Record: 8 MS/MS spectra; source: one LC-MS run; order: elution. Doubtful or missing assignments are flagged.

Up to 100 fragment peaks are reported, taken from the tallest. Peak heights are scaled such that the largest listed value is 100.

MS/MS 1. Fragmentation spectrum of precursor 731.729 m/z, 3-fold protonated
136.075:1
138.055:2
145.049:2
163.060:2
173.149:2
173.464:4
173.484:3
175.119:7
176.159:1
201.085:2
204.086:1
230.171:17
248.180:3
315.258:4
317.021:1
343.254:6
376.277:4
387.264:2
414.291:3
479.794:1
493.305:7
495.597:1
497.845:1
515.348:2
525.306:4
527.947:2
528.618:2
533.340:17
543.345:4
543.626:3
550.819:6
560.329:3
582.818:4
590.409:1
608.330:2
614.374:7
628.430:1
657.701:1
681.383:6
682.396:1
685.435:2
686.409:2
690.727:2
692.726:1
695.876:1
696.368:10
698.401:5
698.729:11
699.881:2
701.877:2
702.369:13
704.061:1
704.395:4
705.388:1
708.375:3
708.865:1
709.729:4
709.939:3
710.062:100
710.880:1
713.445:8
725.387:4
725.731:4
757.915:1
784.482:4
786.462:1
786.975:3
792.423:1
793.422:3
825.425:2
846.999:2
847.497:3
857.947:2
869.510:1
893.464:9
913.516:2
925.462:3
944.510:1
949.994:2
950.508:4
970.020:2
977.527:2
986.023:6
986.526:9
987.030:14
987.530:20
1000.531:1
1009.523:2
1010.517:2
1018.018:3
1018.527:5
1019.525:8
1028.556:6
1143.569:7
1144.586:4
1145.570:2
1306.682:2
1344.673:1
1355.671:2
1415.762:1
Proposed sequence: (+229.16)-IAEAVAEDDM(+15.99)EQLK(+229.16)R selected as M+1 - 0.99
Order not shown by the fragments: M10-E11, Q12-K14
What each peak is:
175.119 y_1+
387.264 y_4++
525.306 y_6++
582.818 y_7++
825.425 y_12++
925.462 y_14++
343.254 b_1+
414.291 b_2+
543.345 b_3+
614.374 b_4+
713.445 b_5+
784.482 b_6+
913.516 b_7+
1028.556 b_8+
1143.569 b_9+
1009.523 b_14++
628.430 y_3-NH3+
493.305 y_6-CH4SO++
550.819 y_7-CH4SO++
793.422 y_12-CH4SO++
893.464 y_14-CH4SO++
1010.517 b_8-H2O+
1000.531 b_14-H2O++
315.258 a_1+
515.348 a_3+
710.062 precursor-CH4SO+++
725.387 precursor-H2O+++
725.731 precursor-NH3+++
230.171 tag ion

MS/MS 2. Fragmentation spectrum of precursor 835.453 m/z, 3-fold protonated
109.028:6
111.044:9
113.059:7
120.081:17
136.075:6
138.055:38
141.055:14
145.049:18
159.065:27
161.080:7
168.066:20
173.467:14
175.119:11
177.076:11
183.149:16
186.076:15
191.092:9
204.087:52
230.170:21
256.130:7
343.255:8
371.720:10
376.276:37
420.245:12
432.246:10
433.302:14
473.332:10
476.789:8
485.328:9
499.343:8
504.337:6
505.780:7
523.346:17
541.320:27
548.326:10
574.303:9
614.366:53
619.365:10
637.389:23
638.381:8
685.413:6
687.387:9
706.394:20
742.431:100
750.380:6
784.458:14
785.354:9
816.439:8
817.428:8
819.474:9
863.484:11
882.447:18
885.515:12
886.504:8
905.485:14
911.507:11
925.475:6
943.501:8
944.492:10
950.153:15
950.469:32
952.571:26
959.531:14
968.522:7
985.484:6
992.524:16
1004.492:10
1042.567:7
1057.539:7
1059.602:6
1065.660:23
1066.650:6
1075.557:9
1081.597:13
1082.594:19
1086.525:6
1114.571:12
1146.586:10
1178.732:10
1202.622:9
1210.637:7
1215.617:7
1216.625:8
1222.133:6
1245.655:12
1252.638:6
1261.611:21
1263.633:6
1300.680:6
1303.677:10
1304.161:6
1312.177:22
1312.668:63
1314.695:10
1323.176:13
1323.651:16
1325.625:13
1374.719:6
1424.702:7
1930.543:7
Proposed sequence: (+229.16)-ALAEQPILLGEM(+15.99)SYQPTAAVR selected as M+1 - 0.95
Order not shown by the fragments: A1-A3, P6-I7, G10-M12, Q15-V20
What each peak is:
175.119 y_1+
371.720 y_7++
905.485 y_8+
992.524 y_9+
1325.625 y_12+
485.328 b_3+
614.366 b_4+
742.431 b_5+
952.571 b_7+
1065.660 b_8+
1178.732 b_9+
1075.557 y_10-CH4SO+
1261.611 y_12-CH4SO+
136.075 imm Y
230.170 tag ion

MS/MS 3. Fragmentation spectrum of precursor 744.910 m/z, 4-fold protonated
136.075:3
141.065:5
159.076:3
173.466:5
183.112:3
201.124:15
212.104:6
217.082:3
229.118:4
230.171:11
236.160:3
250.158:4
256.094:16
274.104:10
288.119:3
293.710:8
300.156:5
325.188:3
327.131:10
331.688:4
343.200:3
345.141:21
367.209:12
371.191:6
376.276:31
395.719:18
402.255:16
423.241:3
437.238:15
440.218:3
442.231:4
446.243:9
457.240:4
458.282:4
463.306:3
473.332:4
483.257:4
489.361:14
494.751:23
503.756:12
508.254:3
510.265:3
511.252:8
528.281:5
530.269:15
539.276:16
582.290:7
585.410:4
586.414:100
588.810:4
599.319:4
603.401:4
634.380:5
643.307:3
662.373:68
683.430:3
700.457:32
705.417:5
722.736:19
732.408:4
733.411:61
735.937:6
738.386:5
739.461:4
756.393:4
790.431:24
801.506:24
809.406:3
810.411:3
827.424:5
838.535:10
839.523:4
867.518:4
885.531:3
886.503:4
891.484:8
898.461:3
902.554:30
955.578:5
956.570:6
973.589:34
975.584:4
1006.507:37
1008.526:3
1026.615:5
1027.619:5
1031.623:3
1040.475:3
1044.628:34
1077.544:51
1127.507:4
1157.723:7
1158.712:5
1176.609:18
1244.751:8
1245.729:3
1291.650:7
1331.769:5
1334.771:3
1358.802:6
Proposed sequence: (+229.16)-ATPYAGTDAVN(+0.98)IAAANSLAATTNPLK(+229.16) selected as M+1 - 0.90
Order not shown by the fragments: A1-T2, P3-Y4, I12-N16, S17-L18
What each peak is:
376.276 y_1+
489.361 y_2+
586.414 y_3+
293.710 y_3++
700.457 y_4+
801.506 y_5+
902.554 y_6+
973.589 y_7+
1044.628 y_8+
1244.751 y_10+
402.255 b_2+
662.373 b_4+
733.411 b_5+
790.431 b_6+
891.484 b_7+
1006.507 b_8+
1077.544 b_9+
1176.609 b_10+
1291.650 b_11+
683.430 y_4-NH3+
885.531 y_6-NH3+
955.578 y_7-H2O+
956.570 y_7-NH3+
1026.615 y_8-H2O+
634.380 a_4+
705.417 a_5+
141.065 internal GT-H2O
159.076 internal GT
183.112 internal SL-H2O
201.124 internal SL
212.104 internal NP
217.082 internal TD
229.118 internal N(+0.98)I
256.094 internal GTD-H2O
274.104 internal GTD
288.119 internal TDA
300.156 internal N(+0.98)IA
325.188 internal NPL
343.200 internal SLAA
345.141 internal AGTD
371.191 internal N(+0.98)IAA
136.075 imm Y
230.171 tag ion
1027.619 y_8-H2O+ iso1

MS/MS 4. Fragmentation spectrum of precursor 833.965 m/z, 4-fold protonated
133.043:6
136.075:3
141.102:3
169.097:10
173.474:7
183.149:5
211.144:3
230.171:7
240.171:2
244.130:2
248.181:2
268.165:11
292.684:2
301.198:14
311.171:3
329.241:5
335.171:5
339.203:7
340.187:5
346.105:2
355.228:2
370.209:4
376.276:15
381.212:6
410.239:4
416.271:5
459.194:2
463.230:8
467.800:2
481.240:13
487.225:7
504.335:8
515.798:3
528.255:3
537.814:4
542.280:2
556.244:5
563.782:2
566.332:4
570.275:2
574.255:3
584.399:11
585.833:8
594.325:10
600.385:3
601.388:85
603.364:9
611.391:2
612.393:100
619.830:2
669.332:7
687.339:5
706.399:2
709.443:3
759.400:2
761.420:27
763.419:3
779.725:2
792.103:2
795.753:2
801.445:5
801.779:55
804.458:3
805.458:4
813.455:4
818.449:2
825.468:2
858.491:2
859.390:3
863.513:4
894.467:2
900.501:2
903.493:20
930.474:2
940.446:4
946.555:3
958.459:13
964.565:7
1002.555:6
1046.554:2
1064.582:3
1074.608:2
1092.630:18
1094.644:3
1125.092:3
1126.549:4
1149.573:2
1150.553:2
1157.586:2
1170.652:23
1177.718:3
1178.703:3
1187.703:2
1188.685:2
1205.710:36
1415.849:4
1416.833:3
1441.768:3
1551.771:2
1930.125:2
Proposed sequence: (+229.16)-VSPVPPGTQLPIEM(+15.99)SINGVPAVAAC(+57.02)PQK(+229.16) selected as M+1 - 0.75; else (+229.16)-VSPVPPGTQLPIEM(+15.99)SIN(+0.98)GVPAVAAC(+57.02)PQK(+229.16) - 0.20
Deamidation and a 13C precursor both add about 1 Da.
What each peak is for the first candidate:
376.276 y_1+
504.335 y_2+
601.388 y_3+
301.198 y_3++
761.420 y_4+
381.212 y_4++
903.493 y_6+
1002.555 y_7+
1170.652 y_9+
585.833 y_9++
894.467 y_15++
329.241 b_1+
416.271 b_2+
612.393 b_4+
709.443 b_5+
863.513 b_7+
964.565 b_8+
1092.630 b_9+
1205.710 b_10+
1415.849 b_12+
292.684 y_3-NH3++
946.555 b_8-H2O+
1074.608 b_9-H2O+
1187.703 b_10-H2O+
1188.685 b_10-NH3+
584.399 a_4+
1177.718 a_10+
141.102 internal PA-CO
169.097 internal PA
183.149 internal LP-CO
211.144 internal LP
268.165 internal VPA
339.203 internal QLP
340.187 internal PIE
410.239 internal PAVAA
481.240 internal PPGTQ
487.225 internal PIEM(+15.99)
570.275 internal PAVAAC(+57.02)
574.255 internal PIEM(+15.99)S
594.325 internal PPGTQL
687.339 internal PIEM(+15.99)SI
133.043 imm C(cam)
230.171 tag ion

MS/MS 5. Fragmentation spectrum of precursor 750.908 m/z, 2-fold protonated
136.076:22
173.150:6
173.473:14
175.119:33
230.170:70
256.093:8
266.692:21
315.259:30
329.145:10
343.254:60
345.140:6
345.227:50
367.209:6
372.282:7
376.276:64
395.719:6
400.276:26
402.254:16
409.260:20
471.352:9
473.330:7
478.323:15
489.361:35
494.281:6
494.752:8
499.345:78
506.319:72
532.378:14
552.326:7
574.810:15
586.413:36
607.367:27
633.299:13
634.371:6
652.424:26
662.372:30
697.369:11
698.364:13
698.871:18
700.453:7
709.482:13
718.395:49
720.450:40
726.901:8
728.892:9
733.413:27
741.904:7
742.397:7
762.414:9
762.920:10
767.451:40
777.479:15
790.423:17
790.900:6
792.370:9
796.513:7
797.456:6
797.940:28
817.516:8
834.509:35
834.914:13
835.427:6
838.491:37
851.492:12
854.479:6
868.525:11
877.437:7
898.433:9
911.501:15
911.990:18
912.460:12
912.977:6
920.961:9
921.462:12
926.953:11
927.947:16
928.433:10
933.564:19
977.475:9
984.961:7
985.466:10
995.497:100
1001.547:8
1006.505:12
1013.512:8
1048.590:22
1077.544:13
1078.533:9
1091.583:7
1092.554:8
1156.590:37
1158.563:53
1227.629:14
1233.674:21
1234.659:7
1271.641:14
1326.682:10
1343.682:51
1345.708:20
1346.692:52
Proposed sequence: (+229.16)-LYPFTW(+3.99)DAVR - 0.85
Order not shown by the fragments: F4-T5, W6-D7
What each peak is:
175.119 y_1+
345.227 y_3+
898.433 y_7+
995.497 y_8+
1158.563 y_9+
343.254 b_1+
506.319 b_2+
851.492 b_5+
1156.590 b_7+
1227.629 b_8+
1326.682 b_9+
633.299 y_5-NH3+
977.475 y_8-H2O+
315.259 a_1+
478.323 a_2+
741.904 precursor-H2O++
742.397 precursor-NH3++
136.076 imm Y
230.170 tag ion

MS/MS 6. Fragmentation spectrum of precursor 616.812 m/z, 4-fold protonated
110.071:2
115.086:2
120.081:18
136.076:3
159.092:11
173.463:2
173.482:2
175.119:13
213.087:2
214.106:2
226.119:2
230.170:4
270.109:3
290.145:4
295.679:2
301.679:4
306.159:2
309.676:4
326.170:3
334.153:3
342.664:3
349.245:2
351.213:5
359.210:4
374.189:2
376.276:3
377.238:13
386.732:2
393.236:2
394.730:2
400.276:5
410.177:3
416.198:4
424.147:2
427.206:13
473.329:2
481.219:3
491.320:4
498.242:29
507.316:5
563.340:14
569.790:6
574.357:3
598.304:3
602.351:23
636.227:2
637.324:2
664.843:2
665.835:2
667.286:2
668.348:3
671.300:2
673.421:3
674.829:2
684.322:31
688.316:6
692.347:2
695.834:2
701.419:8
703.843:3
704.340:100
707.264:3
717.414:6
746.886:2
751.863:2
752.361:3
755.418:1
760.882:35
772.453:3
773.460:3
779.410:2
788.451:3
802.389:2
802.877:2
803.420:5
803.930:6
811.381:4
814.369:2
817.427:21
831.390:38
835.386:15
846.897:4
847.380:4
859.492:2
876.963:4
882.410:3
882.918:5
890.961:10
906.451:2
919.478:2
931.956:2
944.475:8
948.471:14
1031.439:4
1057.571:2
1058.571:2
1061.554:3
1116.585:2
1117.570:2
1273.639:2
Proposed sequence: not identified

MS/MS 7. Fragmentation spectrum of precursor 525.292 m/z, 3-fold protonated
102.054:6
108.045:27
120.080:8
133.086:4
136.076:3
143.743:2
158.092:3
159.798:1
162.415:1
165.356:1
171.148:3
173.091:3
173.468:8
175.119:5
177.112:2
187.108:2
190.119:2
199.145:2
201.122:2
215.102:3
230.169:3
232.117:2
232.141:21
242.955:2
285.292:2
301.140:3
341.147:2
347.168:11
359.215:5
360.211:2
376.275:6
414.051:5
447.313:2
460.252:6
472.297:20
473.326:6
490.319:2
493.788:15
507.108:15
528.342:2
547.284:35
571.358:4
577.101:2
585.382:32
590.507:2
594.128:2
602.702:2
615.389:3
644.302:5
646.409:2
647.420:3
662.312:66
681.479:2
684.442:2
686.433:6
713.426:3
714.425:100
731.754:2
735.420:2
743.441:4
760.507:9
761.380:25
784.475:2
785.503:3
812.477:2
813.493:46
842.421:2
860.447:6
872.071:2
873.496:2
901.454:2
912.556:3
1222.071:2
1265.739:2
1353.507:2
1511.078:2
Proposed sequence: (+229.16)-ELLEVVDSLN(+0.98)GR - 0.99
Order not shown by the fragments: none
What each peak is:
175.119 y_1+
232.141 y_2+
347.168 y_3+
460.252 y_4+
547.284 y_5+
662.312 y_6+
761.380 y_7+
860.447 y_8+
359.215 b_1+
472.297 b_2+
585.382 b_3+
714.425 b_4+
813.493 b_5+
912.556 b_6+
158.092 y_1-NH3+
644.302 y_6-H2O+
686.433 a_4+
785.503 a_5+
171.148 internal VV-CO
187.108 internal VD-CO
199.145 internal VV
201.122 internal SL
215.102 internal VD
102.054 imm E
230.169 tag ion

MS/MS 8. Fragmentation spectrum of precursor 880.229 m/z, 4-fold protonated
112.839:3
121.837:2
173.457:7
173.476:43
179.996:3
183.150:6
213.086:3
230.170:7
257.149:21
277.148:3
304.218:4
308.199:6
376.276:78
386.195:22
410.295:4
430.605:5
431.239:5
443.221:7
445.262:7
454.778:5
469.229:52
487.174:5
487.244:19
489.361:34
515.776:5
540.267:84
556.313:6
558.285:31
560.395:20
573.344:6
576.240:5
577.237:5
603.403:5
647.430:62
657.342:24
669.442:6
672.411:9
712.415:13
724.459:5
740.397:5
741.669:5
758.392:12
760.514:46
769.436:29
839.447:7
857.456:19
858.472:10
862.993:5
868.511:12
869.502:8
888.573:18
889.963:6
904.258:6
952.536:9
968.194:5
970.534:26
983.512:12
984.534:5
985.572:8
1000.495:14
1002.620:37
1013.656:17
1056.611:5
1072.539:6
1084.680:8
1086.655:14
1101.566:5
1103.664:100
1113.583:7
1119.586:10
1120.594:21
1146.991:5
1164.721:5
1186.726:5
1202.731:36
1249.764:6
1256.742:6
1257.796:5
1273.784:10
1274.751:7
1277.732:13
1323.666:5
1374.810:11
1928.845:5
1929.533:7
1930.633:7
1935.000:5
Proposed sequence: (+229.16)-SQPIN(+0.98)SLPPLPPPLGPITGPDGSADVGPALAGGAR selected as M+1 - 0.55
What each peak is:
431.239 y_5+
712.415 y_8+
769.436 y_9+
868.511 y_10+
983.512 y_11+
657.342 y_15++
889.963 y_20++
1120.594 y_25++
445.262 b_2+
857.456 b_6+
970.534 b_7+
1277.732 b_10+
1374.810 b_11+
839.447 b_6-H2O+
952.536 b_7-H2O+
230.170 tag ion

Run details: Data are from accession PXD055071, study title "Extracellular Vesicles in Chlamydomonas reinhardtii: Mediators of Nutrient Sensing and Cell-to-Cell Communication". The sample under study is from Chlamydomonas reinhardtii. Experimental condition: material: extracellular vesicles from culture medium. Protein digestion was performed with trypsin. Tandem mass spectra were obtained on Orbitrap Fusion by means of HCD fragmentation.